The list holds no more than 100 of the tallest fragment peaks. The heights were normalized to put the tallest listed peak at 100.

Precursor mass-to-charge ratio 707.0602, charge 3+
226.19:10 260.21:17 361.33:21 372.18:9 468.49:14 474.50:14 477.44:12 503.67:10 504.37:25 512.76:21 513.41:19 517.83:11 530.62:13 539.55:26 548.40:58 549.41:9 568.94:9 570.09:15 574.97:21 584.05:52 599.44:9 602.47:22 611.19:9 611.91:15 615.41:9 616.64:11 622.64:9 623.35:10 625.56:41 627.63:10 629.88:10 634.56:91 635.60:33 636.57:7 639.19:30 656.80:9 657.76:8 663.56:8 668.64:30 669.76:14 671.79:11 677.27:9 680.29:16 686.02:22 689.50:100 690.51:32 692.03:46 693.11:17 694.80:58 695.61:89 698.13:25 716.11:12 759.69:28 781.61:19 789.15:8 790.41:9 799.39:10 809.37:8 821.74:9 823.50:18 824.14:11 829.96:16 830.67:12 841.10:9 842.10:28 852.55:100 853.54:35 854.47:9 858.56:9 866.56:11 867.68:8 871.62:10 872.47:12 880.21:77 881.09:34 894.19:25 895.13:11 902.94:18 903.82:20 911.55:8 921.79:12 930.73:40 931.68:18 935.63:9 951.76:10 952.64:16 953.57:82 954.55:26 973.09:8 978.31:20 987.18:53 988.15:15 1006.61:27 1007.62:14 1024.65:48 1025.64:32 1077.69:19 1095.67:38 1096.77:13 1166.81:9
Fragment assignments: y7 (852.55), y6 (689.50), b12++ (634.56), y8 (953.57), b16++ (880.21), y10++ or b10++ (548.40), b18++ (987.18), b11++ (584.05), b12-H2O++ (625.56), b17++ (930.73), y10 or b10 (1095.67), y7 M+1 (853.54), y6 M+1 (690.51), b14++ (759.69), b9-H2O or y9-H2O (1006.61), y8 M+1 (954.55), b10-H2O++ or y10-H2O++ (539.55), y5 (602.47), y3 (361.33), y9++ or b9++ (512.76), b10-H2O or y10-H2O (1077.69), b15++ (823.50), y2 (260.21), y4 (474.50), b13++ (716.11), y14++ (790.41), y8-H2O (935.63), b8 (911.55)
Possible sequences:
1) ADKPKLEELAATYSQLTLK - 0.99
Chemical formula: C95H159N23O31
Precursor error: +0.7 ppm
Matched intensity: 47%
Backbone bonds with an ion: 10 of 18
Source protein: 60S ribosomal protein-like (Tb07.26A24.780, Q57X71)
Location: 25-43
Species: Trypanosoma brucei
Precursor neutral mass: 2118.159 Da

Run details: The sample originates from Trypanosoma brucei brucei TREU927. The sample: strain: TREU927; material: affinity-purified mitoribosomal small subunit assembly intermediate. Protease for the digest: trypsin. For these measurements the instrument was LTQ Orbitrap Elite. Expect fragment mass errors of up to 0.5 m/z.